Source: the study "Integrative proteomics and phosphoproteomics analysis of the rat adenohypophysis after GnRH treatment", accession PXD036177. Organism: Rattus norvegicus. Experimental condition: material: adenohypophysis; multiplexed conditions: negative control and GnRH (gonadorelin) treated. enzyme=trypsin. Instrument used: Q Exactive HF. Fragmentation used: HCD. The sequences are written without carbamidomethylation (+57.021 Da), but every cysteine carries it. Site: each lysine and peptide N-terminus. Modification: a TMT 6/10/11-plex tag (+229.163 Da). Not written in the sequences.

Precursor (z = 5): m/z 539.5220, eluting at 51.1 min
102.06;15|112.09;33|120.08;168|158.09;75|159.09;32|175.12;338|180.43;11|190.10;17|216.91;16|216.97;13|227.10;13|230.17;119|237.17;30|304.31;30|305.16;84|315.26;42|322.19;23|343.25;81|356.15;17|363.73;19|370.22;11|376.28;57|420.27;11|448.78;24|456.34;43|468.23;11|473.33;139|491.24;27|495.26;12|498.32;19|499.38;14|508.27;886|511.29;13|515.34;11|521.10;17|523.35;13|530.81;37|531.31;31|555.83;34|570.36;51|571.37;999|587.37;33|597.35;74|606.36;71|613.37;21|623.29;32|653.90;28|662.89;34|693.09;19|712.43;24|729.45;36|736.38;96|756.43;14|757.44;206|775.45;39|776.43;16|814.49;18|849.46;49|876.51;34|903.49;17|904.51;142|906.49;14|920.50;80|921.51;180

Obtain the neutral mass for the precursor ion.
Subtract 1.00728 from the m/z and multiply the result by 5: 2692.574 Da.

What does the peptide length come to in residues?
It has 22 residues.

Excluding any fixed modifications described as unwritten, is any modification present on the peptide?
The answer is no.

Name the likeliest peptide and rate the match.
VFHLLGVDTLVVTNAAGGLNPK
Assignment confidence: 0.99

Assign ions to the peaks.
  120.08 immonium F
  230.17 intact tag
  237.17 y2++
  363.73 b4++
  376.28 y1
  420.27 b5++
  448.78 b6++
  473.33 y2
  498.32 b7++
  555.83 b8++
  587.37 y3
  597.35 b9-H2O++
  606.36 b9++
  613.37 b3
  653.90 b10-H2O++
  662.89 b10++
  712.43 b11++
  814.49 y6